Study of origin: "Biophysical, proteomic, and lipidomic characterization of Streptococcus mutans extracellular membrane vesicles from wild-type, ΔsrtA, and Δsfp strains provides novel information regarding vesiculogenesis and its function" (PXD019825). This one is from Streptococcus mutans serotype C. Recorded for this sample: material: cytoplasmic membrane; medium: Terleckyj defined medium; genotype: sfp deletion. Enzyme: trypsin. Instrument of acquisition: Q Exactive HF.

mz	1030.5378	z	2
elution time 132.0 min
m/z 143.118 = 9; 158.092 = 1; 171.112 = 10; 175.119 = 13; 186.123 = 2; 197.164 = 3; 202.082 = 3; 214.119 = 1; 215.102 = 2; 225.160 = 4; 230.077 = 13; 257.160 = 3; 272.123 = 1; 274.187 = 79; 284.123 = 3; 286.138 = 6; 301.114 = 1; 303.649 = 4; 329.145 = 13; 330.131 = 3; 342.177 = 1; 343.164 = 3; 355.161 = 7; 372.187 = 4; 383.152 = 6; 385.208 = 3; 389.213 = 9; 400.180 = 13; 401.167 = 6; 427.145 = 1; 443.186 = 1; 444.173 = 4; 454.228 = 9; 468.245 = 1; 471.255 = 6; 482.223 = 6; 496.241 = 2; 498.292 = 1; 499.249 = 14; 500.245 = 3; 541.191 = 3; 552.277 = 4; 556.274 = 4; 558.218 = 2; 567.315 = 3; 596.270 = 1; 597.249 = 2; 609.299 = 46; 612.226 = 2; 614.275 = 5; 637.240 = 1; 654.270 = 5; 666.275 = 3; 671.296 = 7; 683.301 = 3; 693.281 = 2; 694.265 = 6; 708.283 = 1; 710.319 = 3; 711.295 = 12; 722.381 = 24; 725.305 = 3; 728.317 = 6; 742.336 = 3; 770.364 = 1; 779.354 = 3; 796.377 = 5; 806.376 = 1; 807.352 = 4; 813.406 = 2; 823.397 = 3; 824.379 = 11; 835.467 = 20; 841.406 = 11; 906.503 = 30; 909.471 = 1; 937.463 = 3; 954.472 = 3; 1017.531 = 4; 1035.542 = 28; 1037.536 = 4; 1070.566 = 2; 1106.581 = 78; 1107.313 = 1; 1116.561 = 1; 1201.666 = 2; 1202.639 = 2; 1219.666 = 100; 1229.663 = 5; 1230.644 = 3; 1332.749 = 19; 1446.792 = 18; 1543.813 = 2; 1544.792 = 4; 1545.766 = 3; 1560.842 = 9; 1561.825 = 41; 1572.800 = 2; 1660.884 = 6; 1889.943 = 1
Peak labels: y11 = 1219.666, y2 = 274.187, y10 = 1106.581, y5 = 609.299, y14 = 1561.825, y8 = 906.503, y9 = 1035.542, y6 = 722.381, y7 = 835.467, y12 = 1332.749, y13 = 1446.792, b5 = 499.249, int DN = 230.077, int VDN = 329.145, b4 = 400.180, y1 = 175.119, b7-NH3 = 711.295, b8-NH3 = 824.379, b8 = 841.406, b2 = 171.112, a2 = 143.118, y3 = 389.213, b5-NH3 = 482.223, b4-NH3 = 383.152, y15 = 1660.884, b3 = 286.138, b7 = 728.317, a5 = 471.255, b6 = 614.275, y4 = 552.277, int DNVN[+0.9840] = 444.173, y14-NH3 = 1544.792, y3-NH3 = 372.187, y9-H2O = 1017.531, b9-NH3 = 937.463, int IAEA = 385.208, int DN-CO = 202.082, y2-NH3 = 257.160, b8-H2O = 823.397, b6-NH3 = 597.249, int VD = 215.102, y14-H2O = 1543.813, int NV-CO = 186.123, y11-NH3 = 1202.639, a8 = 813.406, y1-NH3 = 158.092, b6-H2O = 596.270, int NVN[+0.9840]N = 443.186, int NV = 214.119, y17 = 1889.943, int AEA = 272.123
Suggested sequence: AVDNVN[+0.9840]NIIAEALIGYDVR, 99%
PTMs: deamidation on N6
Molecular formula: C90H146N24O31
Calculated monoisotopic mass: 2059.0586 Da
Bond coverage: 17 of 18
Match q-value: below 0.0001
Source protein: Enolase (eno, Q8DTS9)